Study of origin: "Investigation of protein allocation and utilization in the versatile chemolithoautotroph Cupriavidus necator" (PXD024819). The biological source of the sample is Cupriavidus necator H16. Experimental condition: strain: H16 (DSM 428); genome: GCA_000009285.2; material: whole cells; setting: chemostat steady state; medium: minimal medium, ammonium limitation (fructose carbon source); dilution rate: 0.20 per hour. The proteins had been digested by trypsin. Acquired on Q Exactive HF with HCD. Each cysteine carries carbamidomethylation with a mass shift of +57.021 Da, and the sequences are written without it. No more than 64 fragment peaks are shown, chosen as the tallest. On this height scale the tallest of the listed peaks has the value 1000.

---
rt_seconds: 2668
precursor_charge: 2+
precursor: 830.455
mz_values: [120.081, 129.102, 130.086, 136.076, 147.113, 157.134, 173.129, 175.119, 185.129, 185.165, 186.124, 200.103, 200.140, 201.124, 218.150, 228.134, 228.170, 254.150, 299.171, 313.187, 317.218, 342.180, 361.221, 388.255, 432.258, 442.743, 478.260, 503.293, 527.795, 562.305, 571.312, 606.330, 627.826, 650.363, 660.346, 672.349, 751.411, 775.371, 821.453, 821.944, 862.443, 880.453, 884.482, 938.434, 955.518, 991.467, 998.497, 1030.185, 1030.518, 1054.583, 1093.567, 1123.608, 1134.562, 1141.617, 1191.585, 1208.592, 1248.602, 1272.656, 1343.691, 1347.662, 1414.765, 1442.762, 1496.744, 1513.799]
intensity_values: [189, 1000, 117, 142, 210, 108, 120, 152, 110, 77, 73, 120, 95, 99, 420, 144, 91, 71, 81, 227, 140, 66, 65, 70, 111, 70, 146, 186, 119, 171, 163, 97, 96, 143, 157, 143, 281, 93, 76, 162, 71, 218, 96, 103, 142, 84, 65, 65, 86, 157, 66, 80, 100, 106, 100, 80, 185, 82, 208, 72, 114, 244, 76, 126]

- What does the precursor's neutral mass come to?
  1658.895 Da, from (m/z − 1.00728) × 2.

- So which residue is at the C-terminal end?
  Lysine (K).

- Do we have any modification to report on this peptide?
  Negative.

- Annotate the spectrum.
  129.102 y1-H2O, 130.086 y1-NH3, 147.113 y1, 157.134 internal-LA-CO, 185.129 internal-LA, 200.140 y2-H2O, 201.124 y2-NH3, 218.150 y2, 317.218 y3, 388.255 y4, 442.743 b9²⁺, 478.260 b10²⁺, 527.795 b11²⁺, 562.305 b12-H2O²⁺, 571.312 b12²⁺, 606.330 y6, 627.826 b13-H2O²⁺, 672.349 b14²⁺, 821.453 parent-H2O²⁺, 821.944 parent-NH3²⁺, 884.482 b9, 955.518 b10, 1054.583 b11, 1123.608 b12-H2O, 1141.617 b12, 1272.656 b13, 1343.691 b14, 1414.765 a15, 1442.762 b15, 1513.799 b16

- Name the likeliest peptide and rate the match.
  {"GRLGANAMLAVSMAVAK": 0.99}

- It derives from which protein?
  Enolase (eno, Q0KCE2), residues 104 to 120.

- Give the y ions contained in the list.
  y1, y2, y3, y4 and y6.

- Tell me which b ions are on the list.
  b9, b10, b11, b12, b13, b14, b15 and b16.

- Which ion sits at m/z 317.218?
  Assignment for m/z 317.218: y3, i.e. the last 3 residues (VAK), charge 1+.